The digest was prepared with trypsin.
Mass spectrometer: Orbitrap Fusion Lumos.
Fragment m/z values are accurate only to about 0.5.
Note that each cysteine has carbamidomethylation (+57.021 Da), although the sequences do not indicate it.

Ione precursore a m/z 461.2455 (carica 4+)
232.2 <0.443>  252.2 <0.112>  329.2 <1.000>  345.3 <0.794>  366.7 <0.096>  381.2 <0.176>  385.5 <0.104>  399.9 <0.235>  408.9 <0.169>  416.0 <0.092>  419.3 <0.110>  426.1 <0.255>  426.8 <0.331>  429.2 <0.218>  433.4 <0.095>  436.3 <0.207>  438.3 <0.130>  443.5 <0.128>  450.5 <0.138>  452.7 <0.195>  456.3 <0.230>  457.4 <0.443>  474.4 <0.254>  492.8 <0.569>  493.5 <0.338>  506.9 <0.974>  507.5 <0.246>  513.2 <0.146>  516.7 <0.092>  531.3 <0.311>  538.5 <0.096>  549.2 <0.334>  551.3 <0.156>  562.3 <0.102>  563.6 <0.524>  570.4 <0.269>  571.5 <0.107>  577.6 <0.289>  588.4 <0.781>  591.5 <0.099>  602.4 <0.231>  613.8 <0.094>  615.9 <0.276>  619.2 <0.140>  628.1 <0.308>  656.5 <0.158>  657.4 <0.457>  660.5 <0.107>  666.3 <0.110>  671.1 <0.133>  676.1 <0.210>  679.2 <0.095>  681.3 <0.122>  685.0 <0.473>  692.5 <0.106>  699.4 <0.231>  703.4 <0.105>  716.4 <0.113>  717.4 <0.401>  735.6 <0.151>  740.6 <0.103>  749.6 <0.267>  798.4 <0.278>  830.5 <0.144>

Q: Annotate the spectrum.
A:
506.9 b10 2+
345.3 y3
588.4 y6
563.6 b11 2+
685.0 b14 2+
232.2 y2
717.4 y7
531.3 y5
628.1 b12 2+
798.4 b8-H2O
570.4 y6-H2O
749.6 b15 2+
474.4 y4
699.4 y7-H2O
456.3 y4-H2O or y9-H2O 2+
381.2 b4
408.9 b8 2+
656.5 b13 2+
551.3 b6
830.5 y8
438.3 b5
252.2 b3
571.5 y6-H2O iso1
416.0 y8 2+

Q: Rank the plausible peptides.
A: GGHEGIKHPVIEGGELGR
Chance of being right: 0.99

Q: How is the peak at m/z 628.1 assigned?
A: The peak at m/z 628.1 is the ion b12 2+, which here means the first 12 residues (GGHEGIKHPVIE), charge 2+.

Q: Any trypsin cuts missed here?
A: The chain stayed uncut after K7, which makes 1.